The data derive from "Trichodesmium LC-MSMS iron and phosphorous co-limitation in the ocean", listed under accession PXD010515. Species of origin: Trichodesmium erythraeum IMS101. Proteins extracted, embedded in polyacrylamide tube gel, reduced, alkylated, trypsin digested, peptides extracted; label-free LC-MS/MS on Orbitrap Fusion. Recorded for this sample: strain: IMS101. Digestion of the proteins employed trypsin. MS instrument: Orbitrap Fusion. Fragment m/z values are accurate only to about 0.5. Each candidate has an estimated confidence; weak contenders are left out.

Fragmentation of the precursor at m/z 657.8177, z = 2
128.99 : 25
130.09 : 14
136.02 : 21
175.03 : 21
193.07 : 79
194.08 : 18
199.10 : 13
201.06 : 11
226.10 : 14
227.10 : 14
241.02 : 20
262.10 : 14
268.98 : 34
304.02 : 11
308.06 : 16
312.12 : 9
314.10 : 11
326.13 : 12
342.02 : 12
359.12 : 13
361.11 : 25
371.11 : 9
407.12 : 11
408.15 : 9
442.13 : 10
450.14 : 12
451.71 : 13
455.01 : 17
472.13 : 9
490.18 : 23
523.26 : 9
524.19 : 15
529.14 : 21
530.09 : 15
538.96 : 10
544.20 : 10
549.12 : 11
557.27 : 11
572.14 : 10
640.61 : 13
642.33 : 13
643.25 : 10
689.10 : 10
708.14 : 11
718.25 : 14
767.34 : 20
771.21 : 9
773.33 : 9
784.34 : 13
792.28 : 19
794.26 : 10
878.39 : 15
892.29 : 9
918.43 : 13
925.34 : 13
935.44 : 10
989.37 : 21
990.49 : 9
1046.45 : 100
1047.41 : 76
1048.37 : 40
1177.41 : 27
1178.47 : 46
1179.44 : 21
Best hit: HMGASILDEWR
Posterior probability: 99%
Mods: none
Monoisotopic mass: 1313.6187 Da
Mass error: +1.7 ppm
Intensity explained: 36%
Protein: GCN5-related N-acetyltransferase (Tery_4425, Q10WG1)
Species: Trichodesmium erythraeum
Measured neutral mass: 1313.621 Da
Peak identities:
128.99 : 25 ?
130.09 : 14 ?
136.02 : 21 ?
175.03 : 21 y1
193.07 : 79 ?
194.08 : 18 ?
199.10 : 13 ?
201.06 : 11 ?
226.10 : 14 ?
227.10 : 14 ?
241.02 : 20 a2
262.10 : 14 ?
268.98 : 34 b2
304.02 : 11 ?
308.06 : 16 b3-H2O
312.12 : 9 ?
314.10 : 11 ?
326.13 : 12 b3
342.02 : 12 ?
359.12 : 13 ?
361.11 : 25 y2
371.11 : 9 ?
407.12 : 11 ?
408.15 : 9 ?
442.13 : 10 ?
450.14 : 12 ?
451.71 : 13 ?
455.01 : 17 ?
472.13 : 9 y3-H2O
490.18 : 23 y3
523.26 : 9 ?
524.19 : 15 ?
529.14 : 21 ?
530.09 : 15 ?
538.96 : 10 ?
544.20 : 10 ?
549.12 : 11 ?
557.27 : 11 ?
572.14 : 10 ?
640.61 : 13 ?
642.33 : 13 ?
643.25 : 10 ?
689.10 : 10 ?
708.14 : 11 ?
718.25 : 14 y5
767.34 : 20 ?
771.21 : 9 ?
773.33 : 9 ?
784.34 : 13 ?
792.28 : 19 ?
794.26 : 10 ?
878.39 : 15 ?
892.29 : 9 ?
918.43 : 13 y7
925.34 : 13 ?
935.44 : 10 ?
989.37 : 21 y8
990.49 : 9 y8 iso1
1046.45 : 100 y9
1047.41 : 76 y9 iso1
1048.37 : 40 ?
1177.41 : 27 y10
1178.47 : 46 ?
1179.44 : 21 ?